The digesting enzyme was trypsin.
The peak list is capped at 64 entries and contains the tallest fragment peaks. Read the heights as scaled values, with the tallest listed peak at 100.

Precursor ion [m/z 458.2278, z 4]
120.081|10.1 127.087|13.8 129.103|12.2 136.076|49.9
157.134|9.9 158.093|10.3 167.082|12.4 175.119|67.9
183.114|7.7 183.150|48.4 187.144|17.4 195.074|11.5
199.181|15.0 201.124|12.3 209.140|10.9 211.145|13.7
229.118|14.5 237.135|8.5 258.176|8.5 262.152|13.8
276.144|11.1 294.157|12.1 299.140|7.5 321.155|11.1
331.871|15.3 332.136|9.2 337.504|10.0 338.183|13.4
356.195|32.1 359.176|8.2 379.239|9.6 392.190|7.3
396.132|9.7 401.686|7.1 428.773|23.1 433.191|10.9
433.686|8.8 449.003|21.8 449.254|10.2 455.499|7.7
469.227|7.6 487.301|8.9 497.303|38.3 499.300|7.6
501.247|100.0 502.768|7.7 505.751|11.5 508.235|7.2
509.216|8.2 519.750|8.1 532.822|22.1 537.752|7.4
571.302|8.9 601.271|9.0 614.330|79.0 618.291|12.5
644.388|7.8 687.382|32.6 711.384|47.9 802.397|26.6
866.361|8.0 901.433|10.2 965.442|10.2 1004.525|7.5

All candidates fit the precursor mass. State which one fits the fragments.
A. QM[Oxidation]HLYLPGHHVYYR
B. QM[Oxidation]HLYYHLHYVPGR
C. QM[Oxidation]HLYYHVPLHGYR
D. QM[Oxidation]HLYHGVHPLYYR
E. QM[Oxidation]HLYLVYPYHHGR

QM[Oxidation]HLYHGVHPLYYR (D). The number of matched b and y ions is 5 for A, 3 for B, 3 for C, 9 for D and 3 for E.

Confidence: secure
Fragment annotation: 136.076 [immonium Y], 158.093 [y1-NH3], 175.119 [y1], 183.150 [internal PL-CO], 209.140 [internal VH-CO], 211.145 [internal PL], 237.135 [internal VH], 294.157 [internal HGV], 321.155 [y2-NH3], 338.183 [y2], 356.195 [y5^2+], 396.132 [b3-NH3], 433.191 [b7-H2O^2+], 433.686 [b7-NH3^2+], 501.247 [y3], 502.768 [y8^2+], 508.235 [b4-H2O], 509.216 [b4-NH3], 571.302 [y9^2+], 614.330 [y4], 711.384 [y5], 866.361 [b7-NH3], 1004.525 [y8]